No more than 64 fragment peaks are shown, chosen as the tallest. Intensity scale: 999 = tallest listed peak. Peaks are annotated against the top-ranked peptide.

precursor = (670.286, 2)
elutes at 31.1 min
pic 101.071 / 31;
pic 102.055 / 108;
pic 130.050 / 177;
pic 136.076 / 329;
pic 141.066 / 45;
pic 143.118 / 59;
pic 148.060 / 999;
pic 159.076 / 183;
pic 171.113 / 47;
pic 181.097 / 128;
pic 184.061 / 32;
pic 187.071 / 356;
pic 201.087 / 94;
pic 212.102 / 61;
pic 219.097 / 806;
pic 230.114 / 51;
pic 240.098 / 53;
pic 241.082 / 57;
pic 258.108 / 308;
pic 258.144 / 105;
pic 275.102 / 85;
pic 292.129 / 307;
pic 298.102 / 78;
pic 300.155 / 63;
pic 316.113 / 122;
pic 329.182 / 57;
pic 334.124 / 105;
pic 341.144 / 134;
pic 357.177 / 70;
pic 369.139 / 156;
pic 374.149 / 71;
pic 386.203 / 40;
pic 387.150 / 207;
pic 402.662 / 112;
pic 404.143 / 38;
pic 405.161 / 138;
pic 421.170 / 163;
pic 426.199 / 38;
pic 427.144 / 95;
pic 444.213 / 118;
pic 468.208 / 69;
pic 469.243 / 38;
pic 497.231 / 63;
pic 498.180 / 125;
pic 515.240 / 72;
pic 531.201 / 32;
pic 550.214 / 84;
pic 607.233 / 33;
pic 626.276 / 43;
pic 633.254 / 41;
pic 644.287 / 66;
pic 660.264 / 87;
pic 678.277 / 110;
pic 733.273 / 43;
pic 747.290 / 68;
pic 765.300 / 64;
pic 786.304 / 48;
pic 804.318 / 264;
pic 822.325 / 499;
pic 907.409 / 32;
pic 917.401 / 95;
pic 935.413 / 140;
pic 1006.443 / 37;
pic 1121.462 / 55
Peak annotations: 148.060 -> y_1+, 219.097 -> y_2+, 822.325 -> b_8+, 187.071 -> int EG, 136.076 -> Imm-Y, 258.108 -> int QE, 292.129 -> b_2+, 804.318 -> b_8-H2O+, 387.150 -> y_4-H2O+, 159.076 -> int AS, 130.050 -> y_1-H2O+, 421.170 -> b_3+, 935.413 -> b_9+, 405.161 -> y_4+, 316.113 -> y_3-H2O+, 678.277 -> b_6+, 102.055 -> Imm-E, 258.144 -> int SGI, 334.124 -> y_3+, 917.401 -> b_9-H2O+, 201.087 -> y_2-H2O+, 660.264 -> b_6-H2O+, 275.102 -> b_2-NH3+, 550.214 -> b_4+, 357.177 -> int GIAD, 747.290 -> b_7-H2O+, 644.287 -> y_7-H2O+, 765.300 -> b_7+, 300.155 -> int IAD, 143.118 -> int GI-CO, 329.182 -> int ASGI, 1121.462 -> b_11+, 240.098 -> int QE-H2O, 230.114 -> int QE-CO, 171.113 -> int GI, 141.066 -> int AS-H2O, 404.143 -> b_3-NH3+, 1006.443 -> b_10+, 607.233 -> b_5+, 907.409 -> a_9+, 101.071 -> Imm-Q
Likeliest peptide: YQEEGASGIADAE, 0.99
Molecular formula: C55H82N14O25
Matched intensity: 80%
Protein match: Fatty acid synthase subunit beta (SMACR_00840, A0A8S8ZKQ6)
Organism: Sordaria macrospora
Observed mass: 1338.557 Da
Order not fixed by the main ion series: Y1-Q2

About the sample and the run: organism=Sordaria macrospora. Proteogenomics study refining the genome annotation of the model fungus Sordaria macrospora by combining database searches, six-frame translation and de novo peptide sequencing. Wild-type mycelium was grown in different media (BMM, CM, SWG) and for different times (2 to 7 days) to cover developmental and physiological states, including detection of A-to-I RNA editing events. The sample: strain: R19027 (wild type); genotype: wild type; genome: PRJNA391581; material: mycelium; time: 7 days; medium: BMM liquid medium; method: trypsin digestion, pH 8. The digesting enzyme was trypsin.